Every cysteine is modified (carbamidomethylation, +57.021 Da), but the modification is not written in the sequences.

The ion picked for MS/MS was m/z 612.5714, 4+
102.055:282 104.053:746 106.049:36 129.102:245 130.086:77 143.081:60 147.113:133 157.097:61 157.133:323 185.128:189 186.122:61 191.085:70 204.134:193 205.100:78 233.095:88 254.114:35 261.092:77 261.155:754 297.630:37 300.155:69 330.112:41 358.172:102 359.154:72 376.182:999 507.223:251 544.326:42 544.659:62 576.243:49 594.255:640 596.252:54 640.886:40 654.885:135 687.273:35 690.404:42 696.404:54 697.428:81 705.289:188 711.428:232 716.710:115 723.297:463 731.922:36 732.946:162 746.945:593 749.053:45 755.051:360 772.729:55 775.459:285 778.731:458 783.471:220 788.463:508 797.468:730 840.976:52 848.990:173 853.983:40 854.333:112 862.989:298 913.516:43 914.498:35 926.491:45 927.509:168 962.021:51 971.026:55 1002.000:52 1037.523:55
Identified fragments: 102.055 -> imm. E, 104.053 -> imm. M, 129.102 -> y1-18, 130.086 -> y1-17, 147.113 -> y1, 157.133 -> a2, 185.128 -> b2, 186.122 -> y2-18, 204.134 -> y2, 205.100 -> int. TM-28, 233.095 -> int. TM, 254.114 -> y5^2+, 261.092 -> int. ME, 261.155 -> y3, 297.630 -> y6^2+, 300.155 -> b3, 358.172 -> y4-18, 359.154 -> y4-17, 376.182 -> y4, 507.223 -> y5, 576.243 -> y6-18, 594.255 -> y6, 654.885 -> b11^2+, 705.289 -> y7-18, 711.428 -> b12^2+, 716.710 -> y19^3+, 723.297 -> y7, 746.945 -> b13^2+, 755.051 -> y20^3+, 778.731 -> y21^3+, 788.463 -> b14-18^2+, 797.468 -> b14^2+, 853.983 -> b15-18^2+, 854.333 -> y8, 862.989 -> b15^2+, 926.491 -> b8, 927.509 -> b16^2+, 962.021 -> b17-18^2+, 971.026 -> b17^2+
Suggested sequence: LADLIERDRLLLATMESMN[+0.9840]GGK
Assignment confidence: 0.99
Alternatives: none in contention
Modifications: deamidation on N19; Error: +0.2 ppm; Taxon: Homo sapiens; Observed mass: 2446.256 Da

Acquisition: Organism(s): Homo sapiens. Sample details: method: Q Exactive, LC-MS/MS. The digest was prepared with trypsin. The method of fragmentation was HCD.